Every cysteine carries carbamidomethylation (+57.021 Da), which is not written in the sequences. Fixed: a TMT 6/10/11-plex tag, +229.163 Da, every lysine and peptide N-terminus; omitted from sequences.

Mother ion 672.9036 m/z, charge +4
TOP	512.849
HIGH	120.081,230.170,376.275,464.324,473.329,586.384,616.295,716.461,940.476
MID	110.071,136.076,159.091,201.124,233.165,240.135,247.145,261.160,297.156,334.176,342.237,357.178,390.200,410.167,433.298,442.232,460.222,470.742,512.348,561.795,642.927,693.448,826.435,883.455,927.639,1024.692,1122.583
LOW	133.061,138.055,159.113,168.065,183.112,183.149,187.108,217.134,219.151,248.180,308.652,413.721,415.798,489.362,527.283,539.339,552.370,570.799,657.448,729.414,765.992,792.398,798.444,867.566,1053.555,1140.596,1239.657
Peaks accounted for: 120.081: immonium F | 159.113: int. SV-CO | 187.108: int. SV | 219.151: int. VF-CO | 230.170: tag ion | 233.165: int. FI-CO | 247.145: int. VF | 261.160: int. FI | 334.176: int. SVF | 342.237: y5+++ | 376.275: y1 | 415.798: y3++ | 464.324: y4++ | 473.329: y2 | 512.849: y5++ | 552.370: int. PPK | 586.384: y6++ | 642.927: y7++ | 716.461: y8++ | 765.992: y9++ | 927.639: y4 | 1024.692: y5
Best match: PPPELPGGPSVFIFPPKPK (strong, 90%)
Modified residues: only the fixed ones | Molecular formula: C123[13C]12H209N24[15N]3O29 | Protein's organism: Bos taurus | Measured neutral mass: 2687.585 Da | Termini: one end was not made by the enzyme

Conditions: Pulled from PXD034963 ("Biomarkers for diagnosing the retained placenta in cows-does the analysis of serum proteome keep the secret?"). This one is from Bos taurus. Recorded for this sample: material: serum; time: 12-24 h after calving; mixed groups: retained placenta and physiologic puerperium samples plus pooled internal standard. Protein cleavage by trypsin. Mass spectrometer: Q Exactive.